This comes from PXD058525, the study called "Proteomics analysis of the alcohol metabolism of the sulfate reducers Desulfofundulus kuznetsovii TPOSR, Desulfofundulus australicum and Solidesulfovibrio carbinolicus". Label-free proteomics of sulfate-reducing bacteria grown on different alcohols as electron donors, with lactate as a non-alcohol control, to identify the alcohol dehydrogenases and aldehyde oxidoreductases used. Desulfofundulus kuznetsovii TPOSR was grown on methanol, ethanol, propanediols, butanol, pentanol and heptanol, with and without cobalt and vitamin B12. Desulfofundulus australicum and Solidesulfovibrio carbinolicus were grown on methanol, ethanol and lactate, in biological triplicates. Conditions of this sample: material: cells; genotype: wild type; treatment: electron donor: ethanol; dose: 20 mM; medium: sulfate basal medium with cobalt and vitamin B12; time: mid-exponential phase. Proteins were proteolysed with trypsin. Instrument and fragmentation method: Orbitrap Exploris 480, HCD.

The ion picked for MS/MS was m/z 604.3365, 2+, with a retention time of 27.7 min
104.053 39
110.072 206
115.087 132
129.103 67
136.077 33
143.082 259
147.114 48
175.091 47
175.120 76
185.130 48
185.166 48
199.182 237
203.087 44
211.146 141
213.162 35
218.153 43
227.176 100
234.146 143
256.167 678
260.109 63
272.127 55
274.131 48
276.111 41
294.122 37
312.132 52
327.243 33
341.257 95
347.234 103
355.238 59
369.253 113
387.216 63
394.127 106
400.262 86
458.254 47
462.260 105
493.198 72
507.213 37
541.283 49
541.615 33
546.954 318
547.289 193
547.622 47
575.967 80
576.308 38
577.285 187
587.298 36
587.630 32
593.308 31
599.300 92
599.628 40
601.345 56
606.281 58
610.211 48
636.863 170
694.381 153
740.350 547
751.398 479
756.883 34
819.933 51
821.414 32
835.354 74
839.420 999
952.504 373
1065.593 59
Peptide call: AALIVYDDLSK, very high
PTMs: none | Calculated mass: 1206.6496 Da | Backbone bonds with an ion: 9 of 10 | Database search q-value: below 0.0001 | Protein: ATP synthase subunit alpha (atpA, A0A4P6HP40) | Protein positions: 255-265 | Neutral mass: 1206.658 Da | Stretches of unproven order: none
Peak annotations: 147.11: y1+ +K, 234.15: y2+ +S, 347.23: y3+ +L, 462.26: y4+ +D, 577.29: y5+ +D, 740.35: y6+ +Y, 839.42: y7+ +V, 952.50: y8+ +I, 1065.59: y9+ +L, 143.08: b2+ +AA, 256.17: b3+ +L, 369.25: b4+ +I, 129.10: y1-H2O+, 821.41: y7-H2O+, 115.09: a2+, 341.26: a4+, 185.13: AL internal, 185.17: IV-CO internal, 199.18: LI-CO internal, 213.16: IV internal, 227.18: LI internal, 394.13: YDD internal, 493.20: VYDD internal, 507.21: YDDL internal, 136.08: Imm-Y